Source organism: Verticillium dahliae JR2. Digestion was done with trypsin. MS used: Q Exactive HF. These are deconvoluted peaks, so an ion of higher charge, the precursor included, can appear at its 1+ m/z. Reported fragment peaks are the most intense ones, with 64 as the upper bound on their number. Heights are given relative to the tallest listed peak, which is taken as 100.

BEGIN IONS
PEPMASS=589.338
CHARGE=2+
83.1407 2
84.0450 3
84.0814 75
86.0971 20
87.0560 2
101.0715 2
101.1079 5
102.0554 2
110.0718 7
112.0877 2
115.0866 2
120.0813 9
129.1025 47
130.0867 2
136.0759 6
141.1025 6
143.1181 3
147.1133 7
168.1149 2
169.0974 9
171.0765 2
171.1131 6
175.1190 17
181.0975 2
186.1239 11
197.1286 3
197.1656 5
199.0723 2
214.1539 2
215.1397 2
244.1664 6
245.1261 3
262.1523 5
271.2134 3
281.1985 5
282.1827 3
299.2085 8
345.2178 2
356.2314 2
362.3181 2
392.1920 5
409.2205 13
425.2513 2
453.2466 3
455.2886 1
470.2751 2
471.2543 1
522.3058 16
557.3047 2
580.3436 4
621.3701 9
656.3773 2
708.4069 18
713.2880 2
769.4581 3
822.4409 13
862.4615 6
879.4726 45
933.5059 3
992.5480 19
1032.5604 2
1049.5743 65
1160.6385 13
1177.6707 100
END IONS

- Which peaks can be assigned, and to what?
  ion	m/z
y1 +R	175.1190
y2 +S	262.1523
y3 +F	409.2205
y4 +I	522.3058
y5 +V	621.3701
y6 +S	708.4069
y7 +N	822.4409
y8 +G	879.4726
y9 +L	992.5480
y10 +G	1049.5743
b2 +KG	186.1239
b3 +L	299.2085
b4 +G	356.2314
b5 +N	470.2751
b6 +S	557.3047
b7 +V	656.3773
b8 +I	769.4581
y2-NH3	245.1261
y3-NH3	392.1920
y10-NH3	1032.5604
b2-H2O	168.1149
b2-NH3	169.0974
b3-H2O	281.1985
b3-NH3	282.1827
b5-NH3	453.2466
a1	101.1079
a3	271.2134
parent	1177.6707
int(GL-CO)	143.1181
int(GL)	171.1131
K-NH3 immonium	84.0814
L/I immonium	86.0971
N immonium	87.0560
R-NH3 immonium	112.0877
F immonium	120.0813

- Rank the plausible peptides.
  1. KGLGNSVIFSR - 0.99

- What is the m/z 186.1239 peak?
  mz=186.1239; ion=b2; description=the first 2 residues (KG), charge 1+

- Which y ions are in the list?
  y1, y2, y3, y4, y5, y6, y7, y8, y9 and y10.

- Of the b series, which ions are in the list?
  b2, b3, b4, b5, b6, b7 and b8.